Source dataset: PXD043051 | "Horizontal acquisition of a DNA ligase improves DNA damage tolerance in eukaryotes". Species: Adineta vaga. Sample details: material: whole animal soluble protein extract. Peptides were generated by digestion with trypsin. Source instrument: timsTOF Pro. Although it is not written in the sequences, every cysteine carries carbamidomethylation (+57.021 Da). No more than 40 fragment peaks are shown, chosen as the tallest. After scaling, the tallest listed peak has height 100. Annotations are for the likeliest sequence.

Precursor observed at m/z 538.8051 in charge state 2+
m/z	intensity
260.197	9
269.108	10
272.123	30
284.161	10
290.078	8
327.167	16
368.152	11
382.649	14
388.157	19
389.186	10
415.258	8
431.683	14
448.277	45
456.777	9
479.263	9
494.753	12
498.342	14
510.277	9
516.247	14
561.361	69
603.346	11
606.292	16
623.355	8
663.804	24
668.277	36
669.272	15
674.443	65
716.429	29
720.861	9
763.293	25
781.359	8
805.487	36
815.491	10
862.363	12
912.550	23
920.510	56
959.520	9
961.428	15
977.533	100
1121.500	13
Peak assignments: y2 +IK at 260.197 | y4 +ST at 448.277 | y5 +I at 561.361 | y6 +I at 674.443 | y7 +M at 805.487 | y8 +D at 920.510 | y9 +G at 977.533 | b3 +VGD at 272.123 | b5 +MI at 516.247 | y9-H2O at 959.520 | int IIST at 415.258
Leading candidate: VGDMIISTIK
Chance of being right: 99%
PTMs: none
Elemental formula: C47H85N11O15S
Error: +0.8 ppm
Share of listed intensity explained: 51%
Backbone bonds with an ion: 7 of 9
Termini: one end was not made by the enzyme
Order not shown by the fragments: S7-T8, I9-K10